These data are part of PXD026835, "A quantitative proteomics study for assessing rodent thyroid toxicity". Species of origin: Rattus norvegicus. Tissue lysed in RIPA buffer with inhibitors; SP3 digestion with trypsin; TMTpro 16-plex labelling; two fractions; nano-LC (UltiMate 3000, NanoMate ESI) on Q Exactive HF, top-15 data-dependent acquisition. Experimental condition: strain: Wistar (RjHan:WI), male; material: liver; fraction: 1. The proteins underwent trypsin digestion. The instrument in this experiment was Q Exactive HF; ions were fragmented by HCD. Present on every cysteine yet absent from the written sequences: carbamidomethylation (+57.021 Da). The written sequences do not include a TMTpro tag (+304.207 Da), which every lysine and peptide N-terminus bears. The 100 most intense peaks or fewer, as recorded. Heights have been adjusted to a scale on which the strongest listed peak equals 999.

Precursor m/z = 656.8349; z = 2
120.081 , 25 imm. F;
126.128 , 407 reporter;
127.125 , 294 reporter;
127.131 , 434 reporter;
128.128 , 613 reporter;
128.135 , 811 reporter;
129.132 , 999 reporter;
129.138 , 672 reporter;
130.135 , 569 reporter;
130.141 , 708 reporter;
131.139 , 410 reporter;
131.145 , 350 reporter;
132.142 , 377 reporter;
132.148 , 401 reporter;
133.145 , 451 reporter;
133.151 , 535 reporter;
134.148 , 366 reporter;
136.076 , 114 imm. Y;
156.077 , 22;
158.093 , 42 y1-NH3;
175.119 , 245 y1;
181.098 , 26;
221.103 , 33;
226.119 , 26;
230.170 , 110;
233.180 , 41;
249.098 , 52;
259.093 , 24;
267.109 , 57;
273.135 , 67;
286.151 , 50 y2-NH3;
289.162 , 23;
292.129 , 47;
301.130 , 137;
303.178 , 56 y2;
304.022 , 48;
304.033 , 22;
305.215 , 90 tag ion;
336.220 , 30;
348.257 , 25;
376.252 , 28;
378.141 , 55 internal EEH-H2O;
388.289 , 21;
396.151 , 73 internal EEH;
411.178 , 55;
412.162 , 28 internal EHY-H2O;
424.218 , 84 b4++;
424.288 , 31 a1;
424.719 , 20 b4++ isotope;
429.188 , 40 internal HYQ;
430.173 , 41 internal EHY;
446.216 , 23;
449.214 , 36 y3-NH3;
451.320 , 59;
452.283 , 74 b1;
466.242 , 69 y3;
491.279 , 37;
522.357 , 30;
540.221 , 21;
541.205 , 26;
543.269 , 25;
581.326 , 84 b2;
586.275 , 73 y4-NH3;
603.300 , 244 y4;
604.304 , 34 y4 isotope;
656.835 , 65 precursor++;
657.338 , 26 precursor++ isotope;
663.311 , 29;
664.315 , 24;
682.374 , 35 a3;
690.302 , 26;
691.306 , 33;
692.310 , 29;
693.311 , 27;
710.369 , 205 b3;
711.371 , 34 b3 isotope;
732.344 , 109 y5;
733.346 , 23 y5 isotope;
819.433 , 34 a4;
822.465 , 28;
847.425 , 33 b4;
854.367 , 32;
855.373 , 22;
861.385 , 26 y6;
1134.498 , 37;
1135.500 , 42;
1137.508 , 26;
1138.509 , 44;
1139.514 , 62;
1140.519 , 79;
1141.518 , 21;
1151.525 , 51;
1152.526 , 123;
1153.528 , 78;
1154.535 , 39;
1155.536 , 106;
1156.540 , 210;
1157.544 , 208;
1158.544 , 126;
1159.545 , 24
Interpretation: FEEHYQR
Probability: 0.99
Modified residues: only the fixed ones; Monoisotopic mass: 1311.6532 Da; Error: +1.5 ppm; Share of listed intensity explained: 80%; Backbone bonds with an ion: 6 of 6; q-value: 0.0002; Observed mass: 1311.655 Da; Order not shown by the fragments: none